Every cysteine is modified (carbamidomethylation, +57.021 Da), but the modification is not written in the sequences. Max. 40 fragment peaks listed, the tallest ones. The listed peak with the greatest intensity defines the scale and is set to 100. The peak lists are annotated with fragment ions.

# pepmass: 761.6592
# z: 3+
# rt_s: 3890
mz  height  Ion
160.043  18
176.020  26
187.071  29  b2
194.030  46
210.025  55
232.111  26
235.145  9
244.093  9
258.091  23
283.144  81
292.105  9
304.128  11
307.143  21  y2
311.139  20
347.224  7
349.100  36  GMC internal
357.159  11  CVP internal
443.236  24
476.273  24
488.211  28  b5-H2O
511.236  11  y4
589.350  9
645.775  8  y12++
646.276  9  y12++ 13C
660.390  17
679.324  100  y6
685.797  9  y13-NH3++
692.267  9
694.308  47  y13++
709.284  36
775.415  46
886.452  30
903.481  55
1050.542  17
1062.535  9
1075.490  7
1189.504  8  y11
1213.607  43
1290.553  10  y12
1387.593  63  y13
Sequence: EGYVGMCVPTDNSGHPAGFCK
Probability correct: 0.90
PTMs: only the fixed ones
Theoretical neutral mass: 2281.9555 Da
Mass error: +0.1 ppm
Intensity explained: 37%
Bonds covered: 7 of 20
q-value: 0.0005
Measured neutral mass: 2281.956 Da
Residues whose order the peaks leave open: E1-G2, Y3-V8, D11-H15, P16-A17, G18-F19, C20-K21

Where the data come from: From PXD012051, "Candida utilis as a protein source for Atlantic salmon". The sample was prepared from Salmo salar. Atlantic salmon were fed a fishmeal control diet or diets with soybean meal and/or Candida utilis yeast to study distal intestine responses and plasma proteome changes. Plasma from four fish per diet (fishmeal, soybean meal, soybean meal plus 200 g/kg C. utilis, fishmeal plus 200 g/kg C. utilis) was sampled after 30 days of feeding and analysed by label-free proteomics. Plasma diluted to 40 µg protein, in-solution trypsin digestion, ZipTip C18 cleanup; nanoLC on 50 cm Acclaim PepMap C18 coupled to Q Exactive, DDA top-10 HCD, label-free MS1 quantification with MaxQuant. The sample: material: blood plasma. Proteins were proteolysed with trypsin. MS used: Q Exactive.